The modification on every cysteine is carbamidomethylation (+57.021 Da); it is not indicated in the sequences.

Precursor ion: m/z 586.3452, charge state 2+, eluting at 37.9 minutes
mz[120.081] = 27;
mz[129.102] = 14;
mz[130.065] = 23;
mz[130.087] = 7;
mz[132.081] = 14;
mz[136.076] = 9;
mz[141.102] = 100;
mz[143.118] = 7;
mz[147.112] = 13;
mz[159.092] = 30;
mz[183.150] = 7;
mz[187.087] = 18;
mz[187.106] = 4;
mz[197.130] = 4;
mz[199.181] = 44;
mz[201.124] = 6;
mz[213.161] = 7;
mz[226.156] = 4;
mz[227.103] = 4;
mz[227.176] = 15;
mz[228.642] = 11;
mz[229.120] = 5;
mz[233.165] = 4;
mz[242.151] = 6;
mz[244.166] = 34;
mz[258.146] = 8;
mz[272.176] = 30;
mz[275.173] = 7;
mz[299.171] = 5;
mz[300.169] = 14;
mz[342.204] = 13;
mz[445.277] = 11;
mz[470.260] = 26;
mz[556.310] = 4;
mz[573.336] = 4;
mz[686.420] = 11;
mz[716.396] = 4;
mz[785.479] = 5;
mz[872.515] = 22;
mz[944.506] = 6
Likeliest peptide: LWSVLQGLQK
How sure: near certain
Competing matches: nothing close
Precursor mass error: -0.2 ppm; Share of listed intensity explained: 31%; Neutral mass: 1170.676 Da; Order taken from the database: L1-W2, G7-L8
Explained peaks: [(129.10, "y1-H2O"), (130.09, "y1-NH3"), (147.11, "y1"), (159.09, "Imm-W"), (258.15, "y2-NH3"), (272.18, "a2"), (275.17, "y2"), (299.17, "LQG internal"), (300.17, "b2"), (445.28, "y4"), (556.31, "y5-NH3"), (573.34, "y5"), (686.42, "y6"), (785.48, "y7"), (872.52, "y8")]

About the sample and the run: Digestion: trypsin. The fragmentation method was HCD, and the measurements were made on Q Exactive HF.